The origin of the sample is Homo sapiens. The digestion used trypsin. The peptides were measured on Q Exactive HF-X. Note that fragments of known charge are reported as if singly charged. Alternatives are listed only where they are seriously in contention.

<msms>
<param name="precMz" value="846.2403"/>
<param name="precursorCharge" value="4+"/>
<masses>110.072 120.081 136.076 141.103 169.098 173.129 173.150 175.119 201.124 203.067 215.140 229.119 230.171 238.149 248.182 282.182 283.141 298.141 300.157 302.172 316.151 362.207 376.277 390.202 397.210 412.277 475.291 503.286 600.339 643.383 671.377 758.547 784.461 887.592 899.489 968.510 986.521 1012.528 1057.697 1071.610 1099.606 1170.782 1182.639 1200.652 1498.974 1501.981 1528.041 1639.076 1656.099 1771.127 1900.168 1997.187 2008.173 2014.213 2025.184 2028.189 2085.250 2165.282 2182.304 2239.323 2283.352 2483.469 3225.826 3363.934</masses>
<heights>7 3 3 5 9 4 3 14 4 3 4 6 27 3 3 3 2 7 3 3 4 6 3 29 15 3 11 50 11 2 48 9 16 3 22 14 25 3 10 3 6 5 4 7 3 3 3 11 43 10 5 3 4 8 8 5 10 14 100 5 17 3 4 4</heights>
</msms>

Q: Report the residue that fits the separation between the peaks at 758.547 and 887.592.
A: The two peaks differ by 129.045; this matches glutamate (E), residue mass 129.043.

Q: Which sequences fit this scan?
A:
#1 [TMT6plex]-C[Carbamidomethyl]IPALDSLTPANEDQK[TMT6plex]IGIEIIK[TMT6plex]R: 99%

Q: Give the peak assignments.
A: 2182.304 (y15), 503.286 (b2), 671.377 (b4), 1656.099 (y10), 390.202 (b1), 230.171 (intact tag), 986.521 (b7), 899.489 (b6), 2283.352 (y16), 784.461 (b5), 397.210 (internal PALD), 175.119 (y1), 2165.282 (y15-NH3), 968.510 (b7-H2O), 1639.076 (y10-NH3), 600.339 (b3), 475.291 (a2), 1771.127 (y11), 1057.697 (y7), 2085.250 (y14), 169.098 (internal PA), 758.547 (y4), 2014.213 (y13), 298.141 (internal LDS-H2O), 1200.652 (b9), 362.207 (a1), 229.119 (internal LD), 1099.606 (b8), 1170.782 (y8), 1900.168 (y12), 141.103 (internal PA-CO), 1182.639 (b9-H2O), 215.140 (internal LT), 173.129 (internal SL-CO), 201.124 (internal SL), 316.151 (internal LDS), 1071.610 (a8), 282.182 (internal IPA), 887.592 (y5), 1997.187 (y13-NH3), 2483.469 (y18), 1528.041 (y9), 203.067 (internal DS), 302.172 (internal SLT), 300.157 (internal ALD), 643.383 (a4), 283.141 (internal PAN)

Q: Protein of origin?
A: 60 kDa heat shock protein, mitochondrial (HSPD1, P10809), residues 447 to 470.

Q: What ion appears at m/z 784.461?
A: For m/z 784.461, the assignment is b5: the first 5 residues (CIPAL), charge 1+.

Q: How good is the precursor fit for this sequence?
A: A theoretical m/z of 846.2400 puts the error at +0.3 ppm.